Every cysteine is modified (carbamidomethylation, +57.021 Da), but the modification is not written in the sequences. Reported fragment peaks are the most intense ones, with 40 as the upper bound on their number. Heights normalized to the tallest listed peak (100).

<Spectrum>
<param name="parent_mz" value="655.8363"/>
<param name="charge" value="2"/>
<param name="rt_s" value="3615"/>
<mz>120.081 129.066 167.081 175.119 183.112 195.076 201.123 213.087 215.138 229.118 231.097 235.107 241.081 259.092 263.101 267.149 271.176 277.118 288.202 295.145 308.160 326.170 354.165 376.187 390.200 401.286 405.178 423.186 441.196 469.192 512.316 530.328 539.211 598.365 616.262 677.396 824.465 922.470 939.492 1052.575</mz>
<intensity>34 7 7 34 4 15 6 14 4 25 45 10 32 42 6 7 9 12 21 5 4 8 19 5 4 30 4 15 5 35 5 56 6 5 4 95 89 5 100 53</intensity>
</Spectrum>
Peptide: EELDFFEILR, 99%
Mods: none; Formula: C61H91N13O19; Theoretical neutral mass: 1309.6554 Da; Mass error: +2.0 ppm; Organism: Homo sapiens; Order taken from the database: none
Interpreted peaks: 120.081 (Imm-F), 175.119 (y1), 201.123 (int. LD-CO), 229.118 (int. LD), 231.097 (a2), 235.107 (int. DF-CO), 241.081 (b2-H2O), 259.092 (b2), 263.101 (int. DF), 267.149 (int. FF-CO), 271.176 (y2-NH3), 277.118 (int. FE), 288.202 (y2), 295.145 (int. FF), 354.165 (b3-H2O), 376.187 (int. LDF), 390.200 (int. FEI), 401.286 (y3), 469.192 (b4-H2O), 512.316 (y4-H2O), 530.328 (y4), 539.211 (int. DFFE), 616.262 (b5-H2O), 677.396 (y5), 824.465 (y6), 922.470 (y7-NH3), 939.492 (y7), 1052.575 (y8)

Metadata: Sampled organism(s): Homo sapiens. For these spectra the fragmentation method was HCD.